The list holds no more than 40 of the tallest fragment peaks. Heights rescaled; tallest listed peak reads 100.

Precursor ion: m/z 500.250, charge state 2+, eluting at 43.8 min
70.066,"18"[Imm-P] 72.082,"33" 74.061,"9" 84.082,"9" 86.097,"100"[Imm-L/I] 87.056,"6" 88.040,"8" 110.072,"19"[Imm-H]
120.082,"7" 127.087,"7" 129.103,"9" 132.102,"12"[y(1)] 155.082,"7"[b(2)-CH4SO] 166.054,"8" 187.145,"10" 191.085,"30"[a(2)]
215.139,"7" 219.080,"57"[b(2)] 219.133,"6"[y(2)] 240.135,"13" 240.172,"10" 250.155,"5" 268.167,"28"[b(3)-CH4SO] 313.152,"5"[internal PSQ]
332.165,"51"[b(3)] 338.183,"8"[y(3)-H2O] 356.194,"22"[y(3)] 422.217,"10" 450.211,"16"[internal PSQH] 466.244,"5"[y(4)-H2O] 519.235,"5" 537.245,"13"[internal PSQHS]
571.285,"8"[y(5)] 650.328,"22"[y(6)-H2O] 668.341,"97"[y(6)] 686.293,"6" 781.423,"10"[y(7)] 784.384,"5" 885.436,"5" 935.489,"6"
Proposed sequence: M[Oxidation]ALPSQHSL - confident
PTMs: oxidation on M1 | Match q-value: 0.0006 | From protein: Cyclic AMP-responsive element-binding protein 3-like protein 2 (CREB3L2, Q70SY1) | Neutral mass: 998.485 Da | Residues whose order the peaks leave open: M1-A2, S5-Q6

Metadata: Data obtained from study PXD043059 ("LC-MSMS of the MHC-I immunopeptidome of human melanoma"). Sample source (organism): Homo sapiens. The sample: extract: MHC class I immunoprecipitated peptides. Proteolytic digestion was not part of the sample preparation. The instrument used was orbitrap.